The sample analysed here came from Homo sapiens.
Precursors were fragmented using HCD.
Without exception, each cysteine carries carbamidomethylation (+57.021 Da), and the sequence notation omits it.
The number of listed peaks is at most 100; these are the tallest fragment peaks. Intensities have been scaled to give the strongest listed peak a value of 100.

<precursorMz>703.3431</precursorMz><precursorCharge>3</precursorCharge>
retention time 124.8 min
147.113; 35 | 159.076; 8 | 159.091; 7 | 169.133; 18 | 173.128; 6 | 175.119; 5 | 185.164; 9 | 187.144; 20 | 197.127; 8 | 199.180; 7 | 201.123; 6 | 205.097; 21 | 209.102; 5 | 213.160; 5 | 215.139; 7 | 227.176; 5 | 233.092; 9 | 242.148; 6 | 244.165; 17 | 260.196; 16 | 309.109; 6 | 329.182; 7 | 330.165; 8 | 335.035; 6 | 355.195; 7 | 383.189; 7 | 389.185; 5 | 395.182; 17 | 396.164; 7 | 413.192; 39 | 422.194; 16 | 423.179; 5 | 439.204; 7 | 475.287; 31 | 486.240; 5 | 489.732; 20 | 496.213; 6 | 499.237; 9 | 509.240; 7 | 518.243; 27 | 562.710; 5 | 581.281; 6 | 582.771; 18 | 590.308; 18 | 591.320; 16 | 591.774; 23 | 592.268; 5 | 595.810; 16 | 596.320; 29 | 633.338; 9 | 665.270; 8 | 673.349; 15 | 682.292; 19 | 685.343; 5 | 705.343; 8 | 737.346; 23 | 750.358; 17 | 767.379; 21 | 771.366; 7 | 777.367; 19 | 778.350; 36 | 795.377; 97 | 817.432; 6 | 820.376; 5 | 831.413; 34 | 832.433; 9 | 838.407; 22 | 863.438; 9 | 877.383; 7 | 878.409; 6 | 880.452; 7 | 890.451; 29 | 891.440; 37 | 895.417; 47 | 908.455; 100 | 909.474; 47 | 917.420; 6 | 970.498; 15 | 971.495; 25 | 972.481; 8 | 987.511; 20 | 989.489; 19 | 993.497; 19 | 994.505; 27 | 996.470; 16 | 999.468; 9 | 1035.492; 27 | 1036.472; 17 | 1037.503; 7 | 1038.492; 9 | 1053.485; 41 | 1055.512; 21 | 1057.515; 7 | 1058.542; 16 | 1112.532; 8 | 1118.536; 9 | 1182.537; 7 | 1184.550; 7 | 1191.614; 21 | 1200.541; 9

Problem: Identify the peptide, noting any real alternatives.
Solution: QFHPDGLIFGTGTM[+15.9949]DSQIK
Probability: 99%
Also possible: nothing close

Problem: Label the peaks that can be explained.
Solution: 147.113: y1, 159.076: GT internal, 199.180: LI-CO internal, 205.097: FG internal, 227.176: LI internal, 242.148: QI internal, 260.196: y2, 329.182: SQI internal, 383.189: PDGL internal, 389.185: b7-H2O^2, 395.182: b3-H2O, 396.164: b3-NH3, 413.192: b3, 439.204: y8-H2O^2, 475.287: y4, 489.732: y9-H2O^2, 518.243: y10-H2O^2, 590.308: y5, 591.774: y11-H2O^2, 592.268: y11-NH3^2, 665.270: b6-NH3, 673.349: y6-CH4SO, 682.292: b6, 705.343: y13-NH3^2, 737.346: y6, 767.379: a7, 777.367: b7-H2O, 778.350: b7-NH3, 795.377: b7, 820.376: y7-H2O, 831.413: y8-CH4SO, 890.451: b8-H2O, 891.440: b8-NH3, 895.417: y8, 908.455: b8, 989.489: y10-CH4SO, 996.470: y9, 1036.472: y10-NH3, 1038.492: b9-NH3, 1053.485: y10, 1182.537: y11-H2O, 1200.541: y11

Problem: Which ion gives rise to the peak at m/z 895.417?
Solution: The ion y8 accounts for m/z 895.417: the last 8 residues (GTMDSQIK), charge 1+.

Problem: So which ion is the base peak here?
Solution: m/z 908.455 represents b8, namely the first 8 residues (QFHPDGLI), charge 1+.

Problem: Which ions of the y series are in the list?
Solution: y1, y2, y4, y5, y6, y8, y9, y10 and y11.

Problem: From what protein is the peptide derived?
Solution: Pre-mRNA-processing factor 19 (PRPF19, Q9UMS4), residues 357 to 375.